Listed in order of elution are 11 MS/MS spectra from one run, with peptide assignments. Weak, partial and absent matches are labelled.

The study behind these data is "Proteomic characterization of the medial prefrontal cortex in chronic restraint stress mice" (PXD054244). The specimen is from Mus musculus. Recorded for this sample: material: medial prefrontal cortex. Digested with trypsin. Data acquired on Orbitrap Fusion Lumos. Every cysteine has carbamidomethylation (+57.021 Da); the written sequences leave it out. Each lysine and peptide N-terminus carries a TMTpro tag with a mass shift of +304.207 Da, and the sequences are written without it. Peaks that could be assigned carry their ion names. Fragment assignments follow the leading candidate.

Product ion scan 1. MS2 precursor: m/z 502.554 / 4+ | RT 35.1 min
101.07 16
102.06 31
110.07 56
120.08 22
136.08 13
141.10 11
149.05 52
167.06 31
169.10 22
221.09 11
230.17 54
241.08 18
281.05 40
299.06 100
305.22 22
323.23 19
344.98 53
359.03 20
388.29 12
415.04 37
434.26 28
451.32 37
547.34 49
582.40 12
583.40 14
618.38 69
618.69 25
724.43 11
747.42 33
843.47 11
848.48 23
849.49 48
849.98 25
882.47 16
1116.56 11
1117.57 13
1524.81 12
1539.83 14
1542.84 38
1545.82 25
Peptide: no reliable match
Measured neutral mass: 2006.187 Da

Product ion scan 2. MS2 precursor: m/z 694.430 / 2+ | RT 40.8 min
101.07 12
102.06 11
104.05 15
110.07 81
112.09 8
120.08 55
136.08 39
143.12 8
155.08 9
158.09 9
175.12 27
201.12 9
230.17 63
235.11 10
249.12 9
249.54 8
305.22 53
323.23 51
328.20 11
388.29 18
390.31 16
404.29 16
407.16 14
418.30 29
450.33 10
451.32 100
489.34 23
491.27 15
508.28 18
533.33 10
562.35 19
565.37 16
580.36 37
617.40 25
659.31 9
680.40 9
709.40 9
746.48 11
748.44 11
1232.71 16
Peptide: no peptide assigned
Measured neutral mass: 1386.845 Da

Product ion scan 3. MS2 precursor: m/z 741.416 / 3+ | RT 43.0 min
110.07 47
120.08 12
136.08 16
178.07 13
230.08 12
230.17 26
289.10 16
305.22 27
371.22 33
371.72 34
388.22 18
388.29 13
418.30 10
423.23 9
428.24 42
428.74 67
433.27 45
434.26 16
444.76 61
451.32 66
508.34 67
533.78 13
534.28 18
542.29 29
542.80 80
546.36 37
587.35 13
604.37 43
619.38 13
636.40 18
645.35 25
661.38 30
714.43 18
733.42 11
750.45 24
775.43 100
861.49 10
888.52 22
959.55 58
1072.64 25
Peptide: unknown
Measured neutral mass: 2221.226 Da

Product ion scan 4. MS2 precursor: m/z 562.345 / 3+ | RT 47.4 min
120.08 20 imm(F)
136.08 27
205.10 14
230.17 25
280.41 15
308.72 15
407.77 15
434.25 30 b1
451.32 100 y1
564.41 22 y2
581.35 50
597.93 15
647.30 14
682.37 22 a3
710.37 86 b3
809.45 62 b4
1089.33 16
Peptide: EFEVIAQIK
P(correct): 85%
Competing matches: anything else (confidence 15%)
Molecular formula: C66[13C]14H131N13[15N]4O21 | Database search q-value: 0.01 | Measured neutral mass: 1684.013 Da

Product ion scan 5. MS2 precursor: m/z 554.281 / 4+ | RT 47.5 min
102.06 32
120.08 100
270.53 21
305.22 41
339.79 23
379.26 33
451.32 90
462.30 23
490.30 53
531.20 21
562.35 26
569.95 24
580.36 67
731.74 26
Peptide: unassigned
Measured neutral mass: 2213.095 Da

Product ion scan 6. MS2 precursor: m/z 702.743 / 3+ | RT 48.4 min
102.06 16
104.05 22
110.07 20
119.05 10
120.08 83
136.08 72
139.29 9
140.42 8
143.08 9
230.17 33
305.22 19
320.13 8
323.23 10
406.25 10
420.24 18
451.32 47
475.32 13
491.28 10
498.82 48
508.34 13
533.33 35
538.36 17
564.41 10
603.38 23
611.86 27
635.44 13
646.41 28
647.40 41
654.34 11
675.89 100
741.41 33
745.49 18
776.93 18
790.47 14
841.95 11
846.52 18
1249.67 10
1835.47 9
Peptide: no peptide assigned
Measured neutral mass: 2105.207 Da

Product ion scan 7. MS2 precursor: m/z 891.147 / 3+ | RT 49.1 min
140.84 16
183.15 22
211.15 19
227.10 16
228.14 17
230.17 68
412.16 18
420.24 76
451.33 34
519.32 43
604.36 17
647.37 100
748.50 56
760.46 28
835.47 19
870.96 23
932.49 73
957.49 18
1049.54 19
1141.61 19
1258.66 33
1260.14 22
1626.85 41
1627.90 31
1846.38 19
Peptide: unknown
Measured neutral mass: 2670.419 Da

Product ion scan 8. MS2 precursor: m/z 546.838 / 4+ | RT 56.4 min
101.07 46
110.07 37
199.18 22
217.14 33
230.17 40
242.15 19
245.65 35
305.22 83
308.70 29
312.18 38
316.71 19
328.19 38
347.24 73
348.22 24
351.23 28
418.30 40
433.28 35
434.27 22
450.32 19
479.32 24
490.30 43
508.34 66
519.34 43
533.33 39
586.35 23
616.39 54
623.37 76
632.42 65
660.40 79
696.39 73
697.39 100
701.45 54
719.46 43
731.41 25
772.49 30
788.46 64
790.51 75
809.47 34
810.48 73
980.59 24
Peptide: no reliable match
Measured neutral mass: 2183.323 Da

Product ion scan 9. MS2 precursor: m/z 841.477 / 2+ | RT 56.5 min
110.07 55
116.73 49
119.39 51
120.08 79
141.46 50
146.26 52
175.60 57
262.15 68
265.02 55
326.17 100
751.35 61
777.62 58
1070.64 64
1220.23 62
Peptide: no confident match
Measured neutral mass: 1680.939 Da

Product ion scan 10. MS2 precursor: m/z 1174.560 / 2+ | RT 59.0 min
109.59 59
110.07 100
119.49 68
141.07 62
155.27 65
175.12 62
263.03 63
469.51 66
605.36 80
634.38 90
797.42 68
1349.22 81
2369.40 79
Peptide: unassigned
Measured neutral mass: 2347.105 Da

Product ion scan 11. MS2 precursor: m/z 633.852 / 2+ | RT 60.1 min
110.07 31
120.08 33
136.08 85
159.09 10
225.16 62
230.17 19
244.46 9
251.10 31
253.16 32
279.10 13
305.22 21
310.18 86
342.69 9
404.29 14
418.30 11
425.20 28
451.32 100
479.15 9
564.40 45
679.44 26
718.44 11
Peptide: not identified
Measured neutral mass: 1265.689 Da